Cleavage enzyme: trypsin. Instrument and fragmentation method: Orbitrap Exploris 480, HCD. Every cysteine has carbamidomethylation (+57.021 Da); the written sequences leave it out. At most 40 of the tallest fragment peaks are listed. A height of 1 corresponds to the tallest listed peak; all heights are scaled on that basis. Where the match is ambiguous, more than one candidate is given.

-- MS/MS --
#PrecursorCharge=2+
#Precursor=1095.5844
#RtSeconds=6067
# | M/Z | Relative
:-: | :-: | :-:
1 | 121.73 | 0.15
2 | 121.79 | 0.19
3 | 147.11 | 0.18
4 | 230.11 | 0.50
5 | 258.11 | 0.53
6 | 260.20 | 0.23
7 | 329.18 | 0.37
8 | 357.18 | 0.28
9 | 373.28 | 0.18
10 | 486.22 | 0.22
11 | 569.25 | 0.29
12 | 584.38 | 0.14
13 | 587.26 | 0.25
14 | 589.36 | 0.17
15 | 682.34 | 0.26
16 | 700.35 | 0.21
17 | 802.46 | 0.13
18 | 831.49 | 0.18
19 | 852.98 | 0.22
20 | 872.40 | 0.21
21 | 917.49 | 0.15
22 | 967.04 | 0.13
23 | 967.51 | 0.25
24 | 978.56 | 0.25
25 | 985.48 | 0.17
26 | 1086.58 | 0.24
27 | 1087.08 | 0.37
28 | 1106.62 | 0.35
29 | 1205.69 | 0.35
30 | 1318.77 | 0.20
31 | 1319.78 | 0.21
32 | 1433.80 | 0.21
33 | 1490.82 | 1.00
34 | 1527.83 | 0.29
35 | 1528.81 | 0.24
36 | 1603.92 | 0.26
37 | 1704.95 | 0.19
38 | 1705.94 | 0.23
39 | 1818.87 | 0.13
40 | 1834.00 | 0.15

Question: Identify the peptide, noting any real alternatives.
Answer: AADVETLGDLVQFNKTDLLK (confidence 0.99)

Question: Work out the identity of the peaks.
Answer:
y1: 147.11
a3: 230.11
b3: 258.11
y2: 260.20
a4: 329.18
b4: 357.18
y3: 373.28
b5: 486.22
b6-H2O: 569.25
b6: 587.26
y5: 589.36
b7-H2O: 682.34
b7: 700.35
y14^2+: 802.46
y7: 831.49
y15^2+: 852.98
b9: 872.40
y16^2+: 917.49
y17^2+: 967.04
y8: 978.56
b10: 985.48
p-H2O^2+: 1086.58
p-NH3^2+: 1087.08
y9: 1106.62
y10: 1205.69
y11: 1318.77
y11 isotope: 1319.78
y12: 1433.80
y13: 1490.82
y14: 1603.92
y15: 1704.95
y15 isotope: 1705.94
y16: 1834.00